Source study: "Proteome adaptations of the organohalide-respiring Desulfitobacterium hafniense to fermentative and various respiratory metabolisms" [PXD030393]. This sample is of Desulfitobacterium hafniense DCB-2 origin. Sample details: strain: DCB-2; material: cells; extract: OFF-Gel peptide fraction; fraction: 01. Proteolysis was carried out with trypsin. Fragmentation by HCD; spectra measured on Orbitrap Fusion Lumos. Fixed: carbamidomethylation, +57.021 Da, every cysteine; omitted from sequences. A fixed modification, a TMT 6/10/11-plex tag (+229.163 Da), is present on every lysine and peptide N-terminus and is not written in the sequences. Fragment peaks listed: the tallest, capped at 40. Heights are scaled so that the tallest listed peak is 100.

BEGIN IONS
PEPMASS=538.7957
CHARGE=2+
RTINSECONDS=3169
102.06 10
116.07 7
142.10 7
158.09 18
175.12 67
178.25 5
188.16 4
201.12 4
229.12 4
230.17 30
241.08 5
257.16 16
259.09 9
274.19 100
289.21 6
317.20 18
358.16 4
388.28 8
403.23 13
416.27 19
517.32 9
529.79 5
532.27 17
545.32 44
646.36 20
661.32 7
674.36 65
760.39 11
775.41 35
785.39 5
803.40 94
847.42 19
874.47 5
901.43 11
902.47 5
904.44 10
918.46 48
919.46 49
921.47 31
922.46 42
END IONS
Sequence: SVEEEVR
Assignment confidence: firm, 99%
Lower-ranked matches: n/a
Theoretical neutral mass: 1075.5712 Da; Explained intensity: 74%; Precursor neutral mass: 1075.577 Da; Residues whose order the peaks leave open: none
Peak identities: y2 at 274.19, b5 at 803.40, y1 at 175.12, b4 at 674.36, b3 at 545.32, a5 at 775.41, cleaved tag at 230.17, a4 at 646.36, b2 at 416.27, b1 at 317.20, y1-NH3 at 158.09, y4 at 532.27, y2-NH3 at 257.16, y3 at 403.23, y6 at 760.39, imm(E) at 102.06, int EE at 259.09, a3 at 517.32, a2 at 388.28, y5 at 661.32, a1 at 289.21, int EE-H2O at 241.08, precursor-H2O^2 at 529.79, a6 at 874.47, b6 at 902.47, b5-H2O at 785.39, int VE at 229.12, int VEE at 358.16, int VE-CO at 201.12